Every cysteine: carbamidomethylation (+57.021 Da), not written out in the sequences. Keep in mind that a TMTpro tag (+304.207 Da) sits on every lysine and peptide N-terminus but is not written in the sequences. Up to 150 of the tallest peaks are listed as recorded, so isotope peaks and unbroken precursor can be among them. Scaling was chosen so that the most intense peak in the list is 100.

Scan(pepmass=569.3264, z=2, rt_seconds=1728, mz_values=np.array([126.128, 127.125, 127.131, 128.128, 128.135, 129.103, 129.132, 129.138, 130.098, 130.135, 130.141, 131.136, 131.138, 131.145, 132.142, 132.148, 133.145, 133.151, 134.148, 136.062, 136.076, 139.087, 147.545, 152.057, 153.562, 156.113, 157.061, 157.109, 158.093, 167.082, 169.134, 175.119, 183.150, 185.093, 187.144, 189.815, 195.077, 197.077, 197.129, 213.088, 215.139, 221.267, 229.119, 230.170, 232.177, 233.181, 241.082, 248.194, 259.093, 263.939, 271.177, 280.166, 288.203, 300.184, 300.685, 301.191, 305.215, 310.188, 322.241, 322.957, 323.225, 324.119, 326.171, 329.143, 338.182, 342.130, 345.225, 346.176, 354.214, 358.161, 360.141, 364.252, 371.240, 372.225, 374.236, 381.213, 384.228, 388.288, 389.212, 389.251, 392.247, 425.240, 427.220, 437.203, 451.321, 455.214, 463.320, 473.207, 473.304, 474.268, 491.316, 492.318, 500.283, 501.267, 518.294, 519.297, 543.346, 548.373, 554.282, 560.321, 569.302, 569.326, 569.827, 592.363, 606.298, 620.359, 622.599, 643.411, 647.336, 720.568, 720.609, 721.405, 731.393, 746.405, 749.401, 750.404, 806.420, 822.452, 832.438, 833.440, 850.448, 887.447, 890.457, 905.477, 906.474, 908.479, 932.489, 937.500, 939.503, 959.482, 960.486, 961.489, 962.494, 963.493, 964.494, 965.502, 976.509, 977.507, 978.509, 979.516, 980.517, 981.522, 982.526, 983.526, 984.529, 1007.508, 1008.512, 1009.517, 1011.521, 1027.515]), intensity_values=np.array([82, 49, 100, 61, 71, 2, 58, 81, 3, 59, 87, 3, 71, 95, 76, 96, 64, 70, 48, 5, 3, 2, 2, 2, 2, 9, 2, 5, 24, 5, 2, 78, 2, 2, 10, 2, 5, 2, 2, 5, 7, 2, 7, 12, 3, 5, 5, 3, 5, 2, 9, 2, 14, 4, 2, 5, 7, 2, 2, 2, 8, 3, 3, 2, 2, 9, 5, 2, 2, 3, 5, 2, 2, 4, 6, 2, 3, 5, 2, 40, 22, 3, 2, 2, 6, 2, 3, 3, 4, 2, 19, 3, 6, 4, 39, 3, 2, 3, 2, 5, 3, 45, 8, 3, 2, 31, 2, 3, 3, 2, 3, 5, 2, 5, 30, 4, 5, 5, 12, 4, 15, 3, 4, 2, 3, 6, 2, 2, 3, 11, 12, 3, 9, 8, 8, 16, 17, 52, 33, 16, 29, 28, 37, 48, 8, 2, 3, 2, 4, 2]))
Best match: SVEETLR
Est. probability: 99%
Formula: C42[13C]7H85N11[15N]2O17
Theoretical neutral mass: 1136.6362 Da
Intensity explained: 75%
Bond coverage: 6 of 6
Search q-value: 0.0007
Observed mass: 1136.638 Da
Order not fixed by the main ion series: none
Peak identities: 175.119 is y1; 288.203 is y2; 389.251 is y3; 518.294 is y4; 647.336 is y5; 746.405 is y6; 392.247 is b1; 491.316 is b2; 620.359 is b3; 749.401 is b4; 850.448 is b5; 157.109 is y1-H2O; 158.093 is y1-NH3; 271.177 is y2-NH3; 371.240 is y3-H2O; 372.225 is y3-NH3; 500.283 is y4-H2O; 501.267 is y4-NH3; 473.304 is b2-H2O; 731.393 is b4-H2O; 832.438 is b5-H2O; 364.252 is a1; 463.320 is a2; 592.363 is a3; 721.405 is a4; 822.452 is a5; 560.321 is parent-H2O 2+; 569.326 is parent 2+; 187.144 is int(TL-CO); 197.129 is int(TL-H2O); 215.139 is int(TL); 229.119 is int(VE); 241.082 is int(EE-H2O); 259.093 is int(EE); 342.130 is int(EET-H2O); 358.161 is int(VEE); 360.141 is int(EET); 305.215 is cleaved tag; 126.128 is reporter; 127.125 is reporter; 127.131 is reporter; 128.128 is reporter; 128.135 is reporter; 129.132 is reporter; 129.138 is reporter; 130.135 is reporter; 130.141 is reporter; 131.136 is reporter; 131.138 is reporter; 131.145 is reporter; 132.142 is reporter; 132.148 is reporter; 133.145 is reporter; 133.151 is reporter; 134.148 is reporter; 492.318 is b2 isotope; 519.297 is y4 isotope; 569.827 is parent 2+ isotope; 750.404 is b4 isotope; 833.440 is b5-H2O isotope

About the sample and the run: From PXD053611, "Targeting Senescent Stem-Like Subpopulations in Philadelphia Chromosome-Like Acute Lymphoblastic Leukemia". The sample is from Mus musculus. Experimental condition: run type: fraction series; material: leukemia cells from xenograft; health: CRLF2-rearranged Ph-like B-cell acute lymphoblastic leukemia; treatment: ruxolitinib in vivo; extract: TiO2 phosphopeptide enrichment; mixed channels: ruxolitinib 0, 3, 7, 28, 56 days in two xenograft models; fraction: 3. Protease: trypsin. Precursors were fragmented using HCD; instrument: Q Exactive HF.